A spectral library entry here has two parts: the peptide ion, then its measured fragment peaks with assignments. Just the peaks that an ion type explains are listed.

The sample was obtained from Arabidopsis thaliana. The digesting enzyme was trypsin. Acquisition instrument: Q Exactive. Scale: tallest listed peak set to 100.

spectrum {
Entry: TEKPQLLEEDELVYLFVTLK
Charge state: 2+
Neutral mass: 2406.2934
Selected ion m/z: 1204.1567
peak_mz & intensity & label \\
1089.11 & 100 & y18++ \\
2049.11 & 90 & y17 \\
1597.84 & 63 & y13 \\
1468.79 & 42 & y12 \\
883.53 & 35 & y7 \\
697.39 & 34 & b6 \\
1824.01 & 34 & y15 \\
361.25 & 33 & y3 \\
226.12 & 33 & PQ internal \\
1195.64 & 30 & parent-NH3++ \\
607.38 & 29 & y5 \\
1524.79 & 28 & b13 \\
810.47 & 26 & b7 \\
460.31 & 24 & y4 \\
339.20 & 23 & PQL internal \\
844.42 & 22 & b14++ \\
1339.74 & 21 & y11 \\
1183.58 & 19 & b10 \\
982.59 & 17 & y8 \\
452.29 & 16 & PQLL internal \\
939.52 & 16 & b8 \\
720.47 & 13 & y6 \\
581.33 & 13 & PQLLE internal \\
1068.54 & 12 & b9 \\
584.31 & 11 & b5 \\
147.11 & 10 & y1 \\
231.10 & 10 & b2 \\
260.20 & 9 & y2 \\
1224.71 & 9 & y10 \\
1095.68 & 9 & y9 \\
341.18 & 7 & b3-H2O \\
245.08 & 4 & ED internal \\
203.10 & 4 & a2 \\
}
Chance of being right: 99%